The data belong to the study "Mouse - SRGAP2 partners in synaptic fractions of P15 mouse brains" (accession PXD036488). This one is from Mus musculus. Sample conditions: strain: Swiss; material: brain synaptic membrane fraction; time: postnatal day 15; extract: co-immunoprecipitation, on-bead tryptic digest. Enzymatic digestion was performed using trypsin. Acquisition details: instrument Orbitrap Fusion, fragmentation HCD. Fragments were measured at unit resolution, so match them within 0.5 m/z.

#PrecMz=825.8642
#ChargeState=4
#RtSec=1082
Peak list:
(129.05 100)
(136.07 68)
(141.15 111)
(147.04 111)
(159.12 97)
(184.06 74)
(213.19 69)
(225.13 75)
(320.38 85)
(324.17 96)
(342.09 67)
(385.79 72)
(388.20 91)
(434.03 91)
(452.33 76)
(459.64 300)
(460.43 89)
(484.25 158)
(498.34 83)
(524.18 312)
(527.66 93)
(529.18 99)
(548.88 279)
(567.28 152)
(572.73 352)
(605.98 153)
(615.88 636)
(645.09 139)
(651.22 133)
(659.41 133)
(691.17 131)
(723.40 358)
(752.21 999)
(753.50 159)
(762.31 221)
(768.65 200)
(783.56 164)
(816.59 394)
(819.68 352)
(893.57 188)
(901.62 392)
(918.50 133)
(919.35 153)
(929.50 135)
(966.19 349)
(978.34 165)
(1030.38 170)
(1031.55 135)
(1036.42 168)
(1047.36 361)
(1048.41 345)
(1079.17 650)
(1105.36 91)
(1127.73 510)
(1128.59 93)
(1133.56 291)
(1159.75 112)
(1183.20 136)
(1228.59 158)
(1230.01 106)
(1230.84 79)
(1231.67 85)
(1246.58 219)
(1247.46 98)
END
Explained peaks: 129.05 y1-H2O, 136.07 imm Y, 147.04 y1, 159.12 imm W, 225.13 b2, 388.20 b3, 459.64 b7 2+, 484.25 y10 2+, 524.18 b8 2+, 548.88 y11 2+, 572.73 b9 2+, 723.40 y14 2+, 752.21 y21 3+, 816.59 y15 2+, 901.62 y17 2+, 918.50 b7, 919.35 b15-H2O 2+, 966.19 y18 2+, 1036.42 b17-H2O 2+, 1047.36 b8, 1079.17 y20 2+, 1127.73 y21 2+, 1183.20 y22-H2O 2+
Proposed sequence: HSYHDYDEPPEEGLWPHDEGGPGRHTSAK 99%
Modified residues: none
Formula: C144H198N42O49
Error: -0.5 ppm
Explained intensity: 52%
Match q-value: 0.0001
Protein's organism: Mus musculus
Measured neutral mass: 3299.428 Da
Stretches of unproven order: H1-S2, H4-D7, P10-E11, G13-L14, P16-D18, G20-A28